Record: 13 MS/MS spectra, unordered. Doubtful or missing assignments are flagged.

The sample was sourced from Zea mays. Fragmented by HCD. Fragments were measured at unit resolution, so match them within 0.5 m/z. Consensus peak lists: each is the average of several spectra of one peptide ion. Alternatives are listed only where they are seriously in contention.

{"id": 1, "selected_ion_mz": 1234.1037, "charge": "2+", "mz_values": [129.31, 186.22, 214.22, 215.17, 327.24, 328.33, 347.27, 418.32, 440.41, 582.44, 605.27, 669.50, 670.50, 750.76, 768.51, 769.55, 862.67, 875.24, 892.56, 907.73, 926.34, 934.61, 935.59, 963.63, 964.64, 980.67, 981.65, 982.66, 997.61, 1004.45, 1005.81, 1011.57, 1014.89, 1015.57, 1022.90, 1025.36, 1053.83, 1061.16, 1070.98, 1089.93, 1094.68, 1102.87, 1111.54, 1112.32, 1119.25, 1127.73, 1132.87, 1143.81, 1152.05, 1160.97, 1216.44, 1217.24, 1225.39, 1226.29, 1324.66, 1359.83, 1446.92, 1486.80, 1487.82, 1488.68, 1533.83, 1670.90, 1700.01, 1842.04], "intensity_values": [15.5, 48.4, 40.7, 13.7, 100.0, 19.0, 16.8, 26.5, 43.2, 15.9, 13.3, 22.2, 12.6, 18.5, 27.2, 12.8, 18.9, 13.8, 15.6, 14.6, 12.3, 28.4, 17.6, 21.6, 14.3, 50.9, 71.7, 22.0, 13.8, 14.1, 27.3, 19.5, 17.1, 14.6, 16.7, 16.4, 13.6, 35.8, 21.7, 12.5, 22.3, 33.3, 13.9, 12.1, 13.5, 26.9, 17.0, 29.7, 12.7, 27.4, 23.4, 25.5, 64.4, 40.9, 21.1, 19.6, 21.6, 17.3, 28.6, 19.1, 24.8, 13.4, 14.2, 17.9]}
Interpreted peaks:
347.27	y3 +TVK
418.32	y4 +A
669.50	y6 +NH
768.51	y7 +V
980.67	y9 +PD
1143.81	y10 +Y
1359.83	y12 +SQ[Deamidated]
1446.92	y13 +S
1533.83	y14 +S
1670.90	y15 +H
1842.04	y17 +GN
1127.73	y20++ +IIW
214.22	b2 +NV
327.24	b3 +I
440.41	b4 +I
934.61	b8
1324.66	b12
1487.82	b13 +Y
1700.01	b15 +PD
1061.16	b19++
129.31	y1-H2O
963.63	y9-NH3
186.22	a2
1225.39	prec-H2O++
670.50	y6 isotope
935.59	b8 isotope
964.64	y9-NH3 isotope
1488.68	b13 isotope
Peptide: NVIIWGNHSSSQ[Deamidated]YPDVNHATVK - very likely
Modifications: deamidation on Q12
Chemical formula: C109H163N31O35
Calculated monoisotopic mass: 2466.1928 Da

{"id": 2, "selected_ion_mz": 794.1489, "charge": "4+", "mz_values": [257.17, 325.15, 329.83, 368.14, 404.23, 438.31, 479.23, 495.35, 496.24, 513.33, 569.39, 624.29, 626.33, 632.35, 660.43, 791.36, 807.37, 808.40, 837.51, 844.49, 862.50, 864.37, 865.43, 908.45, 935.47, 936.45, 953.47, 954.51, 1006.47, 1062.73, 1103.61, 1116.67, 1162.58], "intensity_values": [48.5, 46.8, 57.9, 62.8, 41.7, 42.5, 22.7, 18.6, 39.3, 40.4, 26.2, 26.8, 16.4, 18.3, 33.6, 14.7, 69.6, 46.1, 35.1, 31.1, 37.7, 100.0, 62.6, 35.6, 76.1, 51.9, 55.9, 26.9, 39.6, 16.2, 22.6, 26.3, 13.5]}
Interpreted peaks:
807.37	y7
404.23	y7++
864.37	y8 +G
935.47	y9 +A
1006.47	y10 +A
1162.58	y12 +GV
1062.73	y22++
257.17	b2 +QQ
513.33	b4 +QQ
953.47	b8
569.39	b10++ +PS
908.45	y10-H3PO4
368.14	b3-NH3
495.35	b4-H2O
496.24	b4-NH3
624.29	b5-NH3
837.51	y9-H3PO4 or y18-H3PO4++
808.40	y7 isotope
865.43	y8 isotope
936.45	y9 isotope
954.51	b8 isotope
Peptide: QQQQQQLAPSPAPLNLAPTGVAAGPSS[Phospho]PPSR - toss-up or QQQQQQLAPSPAPLNLAPTGVAAGPSSPPS[Phospho]R - long shot or QQQQQQLAPSPAPLNLAPTGVAAGPS[Phospho]SPPSR - long shot

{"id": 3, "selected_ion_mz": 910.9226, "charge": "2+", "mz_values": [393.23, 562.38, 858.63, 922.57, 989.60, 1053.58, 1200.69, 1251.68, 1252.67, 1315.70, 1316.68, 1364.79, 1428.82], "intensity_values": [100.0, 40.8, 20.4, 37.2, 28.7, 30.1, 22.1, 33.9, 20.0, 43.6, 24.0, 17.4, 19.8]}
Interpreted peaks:
562.38	y6
922.57	y10
1053.58	y11 +M
1200.69	y12 +F
1315.70	y13 +D
1428.82	y14 +I
393.23	b3 +NFM
1316.68	y13 isotope
Peptide: NFMIDFMM[Oxidation]GGVSAAVSK - very likely or NFMIDFM[Oxidation]MGGVSAAVSK - long shot
Modifications: oxidation on M8
Chemical formula: C79H125N19O24S3
Calculated monoisotopic mass: 1819.8307 Da

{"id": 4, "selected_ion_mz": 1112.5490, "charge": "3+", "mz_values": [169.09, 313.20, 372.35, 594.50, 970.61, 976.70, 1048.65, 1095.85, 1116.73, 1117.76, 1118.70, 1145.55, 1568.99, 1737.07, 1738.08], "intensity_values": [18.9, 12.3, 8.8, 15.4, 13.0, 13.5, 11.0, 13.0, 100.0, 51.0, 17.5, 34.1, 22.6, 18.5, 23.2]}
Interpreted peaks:
1116.73	y10
594.50	y11++ +A
1568.99	y16
1737.07	y18 +PA
1095.85	y23++
1145.55	b10
1117.76	y10 isotope
1738.08	y18 isotope
Peptide: PEDVQMNDSEPQSAAPAPAAAAAPALSTLHHLK - toss-up

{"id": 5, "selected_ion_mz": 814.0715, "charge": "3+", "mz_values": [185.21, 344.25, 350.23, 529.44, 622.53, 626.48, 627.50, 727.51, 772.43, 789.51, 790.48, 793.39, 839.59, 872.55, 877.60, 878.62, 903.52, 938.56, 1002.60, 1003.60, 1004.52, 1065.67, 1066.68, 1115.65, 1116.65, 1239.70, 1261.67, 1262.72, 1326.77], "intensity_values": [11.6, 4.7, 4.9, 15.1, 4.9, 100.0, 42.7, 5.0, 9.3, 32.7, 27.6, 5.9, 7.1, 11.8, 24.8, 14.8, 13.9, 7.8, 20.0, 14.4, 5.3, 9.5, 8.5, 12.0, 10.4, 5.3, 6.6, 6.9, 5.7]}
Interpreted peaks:
529.44	y5
626.48	y6 +P
789.51	y7 +Y
903.52	b7
1002.60	b8 +V
1115.65	b9 +L
344.25	b3-H2O
772.43	b6-H2O
627.50	y6 isotope
1003.60	b8 isotope
1116.65	b9 isotope
Peptide: M[Oxidation]TLYQHIVLSGGSTM[Oxidation]YPGLPSR - very likely
Modifications: oxidation on M1 and oxidation on M15
Chemical formula: C107H170N28O33S2
Calculated monoisotopic mass: 2439.1927 Da

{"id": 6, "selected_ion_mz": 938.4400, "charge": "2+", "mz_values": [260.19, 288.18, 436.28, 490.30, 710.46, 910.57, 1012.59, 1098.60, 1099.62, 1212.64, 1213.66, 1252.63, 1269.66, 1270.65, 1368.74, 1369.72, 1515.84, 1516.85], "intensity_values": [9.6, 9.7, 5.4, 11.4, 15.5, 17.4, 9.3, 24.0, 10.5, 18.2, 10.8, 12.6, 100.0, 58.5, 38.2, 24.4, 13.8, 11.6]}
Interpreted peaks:
710.46	y5
910.57	y7 +SI
1098.60	y9 +ST
1212.64	y10 +N
1269.66	y11 +G
1368.74	y12 +V
1515.84	y13 +F
260.19	b3 +MAG
436.28	y3-NH3
1252.63	y11-NH3
490.30	b5-H2O
1099.62	y9 isotope
1213.66	y10 isotope
1270.65	y11 isotope
1369.72	y12 isotope
1516.85	y13 isotope
Peptide: MAGTFVGNSTSIQEMFR - near certain
Modifications: none
Chemical formula: C80H126N22O26S2
Calculated monoisotopic mass: 1874.8655 Da

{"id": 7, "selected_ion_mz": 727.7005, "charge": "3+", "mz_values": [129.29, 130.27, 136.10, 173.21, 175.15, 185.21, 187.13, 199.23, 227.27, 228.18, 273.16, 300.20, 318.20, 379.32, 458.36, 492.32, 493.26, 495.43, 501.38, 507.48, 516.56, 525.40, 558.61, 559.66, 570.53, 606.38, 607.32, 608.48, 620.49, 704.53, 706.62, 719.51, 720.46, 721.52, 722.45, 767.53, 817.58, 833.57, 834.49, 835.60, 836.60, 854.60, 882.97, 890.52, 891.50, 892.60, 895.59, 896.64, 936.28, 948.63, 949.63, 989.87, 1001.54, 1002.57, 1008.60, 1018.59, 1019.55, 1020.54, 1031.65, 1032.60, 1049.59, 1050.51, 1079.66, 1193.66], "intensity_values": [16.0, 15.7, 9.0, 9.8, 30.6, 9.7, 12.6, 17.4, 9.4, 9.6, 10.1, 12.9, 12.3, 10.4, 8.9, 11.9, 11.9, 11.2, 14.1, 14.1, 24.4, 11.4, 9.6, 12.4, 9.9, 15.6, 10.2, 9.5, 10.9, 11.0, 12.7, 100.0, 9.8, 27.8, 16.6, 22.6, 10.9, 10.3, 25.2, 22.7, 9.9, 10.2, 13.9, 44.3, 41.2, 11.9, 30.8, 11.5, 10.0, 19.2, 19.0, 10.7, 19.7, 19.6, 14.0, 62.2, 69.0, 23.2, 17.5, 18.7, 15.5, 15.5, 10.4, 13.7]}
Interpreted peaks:
175.15	y1 +R
492.32	y3 +WM
606.38	y4 +N
719.51	y5 +L
833.57	y6 +N
890.52	y7 +G
1019.55	y8 +Q[Deamidated]
227.27	b2 +LL
721.52	b7
834.49	b8 +I
948.63	b9 +N
1049.59	b10 +T
525.40	b10++
1001.54	y8-H2O
1031.65	b10-H2O
199.23	a2
720.46	y5 isotope
722.45	b7 isotope
1020.54	y8 isotope
Peptide: LLGHNGEINTIQ[Deamidated]GNLNWMR - toss-up or LLGHNGEINTIQGN[Deamidated]LNWMR - long shot or LLGHN[Deamidated]GEINTIQGNLNWMR - long shot or LLGHNGEINTIQGNLN[Deamidated]WMR - long shot

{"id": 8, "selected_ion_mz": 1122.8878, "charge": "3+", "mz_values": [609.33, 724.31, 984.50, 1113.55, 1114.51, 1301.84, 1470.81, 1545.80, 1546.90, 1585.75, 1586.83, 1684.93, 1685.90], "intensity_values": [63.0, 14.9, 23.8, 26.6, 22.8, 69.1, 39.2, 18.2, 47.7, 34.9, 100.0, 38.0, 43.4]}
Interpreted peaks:
609.33	y5
724.31	y6 +D
984.50	y8 +IF
1113.55	y9 +E
1470.81	y12 +EID
1585.75	y13 +D
1684.93	y14 +V
1301.84	y22++
1545.80	b15
1114.51	y9 isotope
1685.90	y14 isotope
Peptide: LDALAGSHPIEVDINHVDEIDEIFDAISYR - very likely
Modifications: none
Chemical formula: C149H228N38O51
Calculated monoisotopic mass: 3365.6416 Da

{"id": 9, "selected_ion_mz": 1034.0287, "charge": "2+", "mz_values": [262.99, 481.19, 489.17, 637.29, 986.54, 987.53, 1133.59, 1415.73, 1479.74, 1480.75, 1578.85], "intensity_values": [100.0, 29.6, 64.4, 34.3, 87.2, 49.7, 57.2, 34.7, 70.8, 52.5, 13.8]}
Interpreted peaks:
481.19	y4
637.29	y6 +GV
1479.74	y14
1578.85	y15 +V
262.99	b2 +N[Deamidated]M[Oxidation]
489.17	b4 +II
1480.75	y14 isotope
Peptide: N[Deamidated]M[Oxidation]IIVPEM[Oxidation]IGSIVGVYNGK - very likely
Modifications: deamidation on N1, oxidation on M2 and oxidation on M8
Chemical formula: C91H151N21O29S2
Calculated monoisotopic mass: 2066.0428 Da

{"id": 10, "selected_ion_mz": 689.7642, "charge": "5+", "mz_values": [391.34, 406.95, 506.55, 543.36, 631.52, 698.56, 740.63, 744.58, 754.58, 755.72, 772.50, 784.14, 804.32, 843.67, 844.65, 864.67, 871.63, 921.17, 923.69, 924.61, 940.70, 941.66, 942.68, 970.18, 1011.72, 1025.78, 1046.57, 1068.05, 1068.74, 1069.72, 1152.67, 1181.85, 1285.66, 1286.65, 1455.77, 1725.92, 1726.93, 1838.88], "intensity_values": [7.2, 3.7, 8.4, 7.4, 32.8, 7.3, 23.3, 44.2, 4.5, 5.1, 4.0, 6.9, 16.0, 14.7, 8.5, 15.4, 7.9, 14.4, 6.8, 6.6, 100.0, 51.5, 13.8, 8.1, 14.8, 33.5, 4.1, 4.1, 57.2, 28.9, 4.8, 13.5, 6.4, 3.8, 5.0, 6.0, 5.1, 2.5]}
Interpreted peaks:
631.52	y5
744.58	y6 +I
843.67	y7 +V
940.70	y8 +P
1011.72	y9 +A
506.55	y9++
1068.74	y10 +G
1181.85	y11 +I
698.56	y13++ +LT
804.32	y15++ +PN
543.36	b5
1152.67	b10
1455.77	b13 +MDG
1838.88	b16 +HFV
1025.78	b18++ +PN
923.69	y8-NH3
844.65	y7 isotope
941.66	y8 isotope
1069.72	y10 isotope
Peptide: LGADWLHMDIMDGHFVPNLTIGAPVIQSLRK - very likely
Modifications: none
Chemical formula: C156H246N42O42S2
Calculated monoisotopic mass: 3443.7846 Da

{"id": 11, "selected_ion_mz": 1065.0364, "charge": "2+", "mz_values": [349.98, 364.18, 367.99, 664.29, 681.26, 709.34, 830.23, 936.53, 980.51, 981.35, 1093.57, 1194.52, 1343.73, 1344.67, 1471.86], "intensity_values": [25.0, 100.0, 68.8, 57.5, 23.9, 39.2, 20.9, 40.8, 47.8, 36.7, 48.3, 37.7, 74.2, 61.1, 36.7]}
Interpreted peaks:
664.29	y6
980.51	y9 +SND
1093.57	y10 +I
1194.52	y11 +T
364.18	b3 +LIH
981.35	y9 isotope
Peptide: LIHDDKGGVTISNDGATIM[Oxidation]R - very likely
Modifications: oxidation on M19
Chemical formula: C88H149N27O32S
Calculated monoisotopic mass: 2128.0583 Da

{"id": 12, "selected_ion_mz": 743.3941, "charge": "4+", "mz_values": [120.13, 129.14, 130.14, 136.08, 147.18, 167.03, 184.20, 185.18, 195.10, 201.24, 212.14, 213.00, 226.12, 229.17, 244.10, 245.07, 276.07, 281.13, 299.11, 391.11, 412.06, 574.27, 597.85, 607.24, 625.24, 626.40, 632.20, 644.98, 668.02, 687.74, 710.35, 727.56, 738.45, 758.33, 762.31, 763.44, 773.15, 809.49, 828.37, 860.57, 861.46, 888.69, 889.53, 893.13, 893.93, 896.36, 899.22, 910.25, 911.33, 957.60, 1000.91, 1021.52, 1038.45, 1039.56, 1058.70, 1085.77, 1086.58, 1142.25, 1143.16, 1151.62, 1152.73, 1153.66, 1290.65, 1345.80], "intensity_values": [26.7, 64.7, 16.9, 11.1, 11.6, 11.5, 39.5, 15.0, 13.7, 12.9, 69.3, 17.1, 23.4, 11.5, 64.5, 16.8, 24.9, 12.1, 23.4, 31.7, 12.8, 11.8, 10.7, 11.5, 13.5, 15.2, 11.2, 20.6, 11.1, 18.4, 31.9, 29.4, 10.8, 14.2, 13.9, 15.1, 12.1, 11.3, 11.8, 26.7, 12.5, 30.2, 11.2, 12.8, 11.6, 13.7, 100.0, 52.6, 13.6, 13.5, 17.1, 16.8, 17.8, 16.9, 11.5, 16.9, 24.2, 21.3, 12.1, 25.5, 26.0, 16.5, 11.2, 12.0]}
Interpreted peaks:
147.18	y1 +K
244.10	y2 +P
391.11	y3 +F
710.35	y6 +GFD
1152.73	y10
860.57	y15++
888.69	y16++ +G
1000.91	y18++ +SH
762.31	y21+++ +LGL
899.22	y25+++
276.07	b2 +M[Oxidation]K
574.27	b5 +PNS
597.85	b11++
626.40	b12++ +G
607.24	b17+++
129.14	y1-H2O
226.12	y2-H2O
1021.52	y9-H2O
910.25	b17++ or y8
957.60	y17++ or b18-H2O++
1290.65	b24++ or y24-H2O++
120.13	imm F
1153.66	y10 isotope
Peptide: M[Oxidation]KPNSILGLSHGFLLGHLQ[Deamidated]SLGFDFPK - very likely or M[Oxidation]KPN[Deamidated]SILGLSHGFLLGHLQSLGFDFPK - long shot
Modifications: oxidation on M1 and deamidation on Q19
Chemical formula: C138H212N34O37S
Calculated monoisotopic mass: 2969.5473 Da

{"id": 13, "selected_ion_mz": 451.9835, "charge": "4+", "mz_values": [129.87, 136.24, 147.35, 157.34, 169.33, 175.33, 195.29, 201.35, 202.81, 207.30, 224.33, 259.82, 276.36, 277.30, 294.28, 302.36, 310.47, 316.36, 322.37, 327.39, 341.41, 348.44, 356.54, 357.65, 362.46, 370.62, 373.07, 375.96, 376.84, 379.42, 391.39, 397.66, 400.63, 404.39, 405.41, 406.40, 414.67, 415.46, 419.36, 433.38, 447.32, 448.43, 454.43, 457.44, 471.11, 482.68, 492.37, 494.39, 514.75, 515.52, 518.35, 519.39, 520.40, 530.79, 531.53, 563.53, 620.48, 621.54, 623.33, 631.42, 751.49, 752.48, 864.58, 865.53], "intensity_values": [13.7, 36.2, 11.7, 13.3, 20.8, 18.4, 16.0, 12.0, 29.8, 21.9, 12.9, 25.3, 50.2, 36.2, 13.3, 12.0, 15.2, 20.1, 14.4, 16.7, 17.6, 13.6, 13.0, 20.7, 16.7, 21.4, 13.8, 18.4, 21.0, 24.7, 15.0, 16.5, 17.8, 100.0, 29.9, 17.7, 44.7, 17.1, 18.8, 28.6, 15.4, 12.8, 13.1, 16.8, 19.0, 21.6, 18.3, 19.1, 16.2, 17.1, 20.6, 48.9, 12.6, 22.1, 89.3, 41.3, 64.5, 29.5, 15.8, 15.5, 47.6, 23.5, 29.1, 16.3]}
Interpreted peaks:
404.39	y3 +TRK
519.39	y4 +D
620.48	y5 +T
751.49	y6 +M
864.58	y7 +L
379.42	b7++
414.67	b8++ +A
294.28	b3-NH3
405.41	y3 isotope
520.40	y4 isotope
621.54	y5 isotope
752.48	y6 isotope
865.53	y7 isotope
Peptide: NPVHN[Deamidated]GHALLMTDTRK - very likely or N[Deamidated]PVHNGHALLMTDTRK - long shot
Modifications: deamidation on N5
Chemical formula: C76H125N25O24S
Calculated monoisotopic mass: 1803.9050 Da